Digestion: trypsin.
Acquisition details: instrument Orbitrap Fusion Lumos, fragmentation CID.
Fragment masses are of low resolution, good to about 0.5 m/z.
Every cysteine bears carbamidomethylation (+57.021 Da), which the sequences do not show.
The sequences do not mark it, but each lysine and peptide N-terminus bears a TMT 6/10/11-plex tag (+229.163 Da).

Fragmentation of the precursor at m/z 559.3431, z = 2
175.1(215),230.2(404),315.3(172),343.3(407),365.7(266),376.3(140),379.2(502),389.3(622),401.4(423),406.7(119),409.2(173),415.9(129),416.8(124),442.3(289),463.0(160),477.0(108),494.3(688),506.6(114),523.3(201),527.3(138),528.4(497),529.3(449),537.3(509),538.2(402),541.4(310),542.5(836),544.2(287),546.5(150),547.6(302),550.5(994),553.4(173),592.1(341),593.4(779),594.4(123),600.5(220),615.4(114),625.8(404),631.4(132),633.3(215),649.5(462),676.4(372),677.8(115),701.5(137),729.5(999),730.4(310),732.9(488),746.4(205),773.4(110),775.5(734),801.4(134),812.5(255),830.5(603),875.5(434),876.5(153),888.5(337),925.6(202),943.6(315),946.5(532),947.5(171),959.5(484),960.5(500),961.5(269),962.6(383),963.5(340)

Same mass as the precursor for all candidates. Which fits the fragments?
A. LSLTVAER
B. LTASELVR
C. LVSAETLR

Choose C, LVSAETLR. The counts of b and y ions that match are 4 for A, 4 for B and 11 for C.

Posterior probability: 0.99
What each peak is: b5 (729.5), p-H2O++ (550.5), y7 (775.5), y3 (389.3), b6 (830.5), b1 (343.3), y6 (676.4), b7 (943.6), b5 M+1 (730.4), b2 (442.3), b6-H2O (812.5), b4 (600.5), y1 (175.1), b7-H2O (925.6), a1 (315.3), a5 (701.5)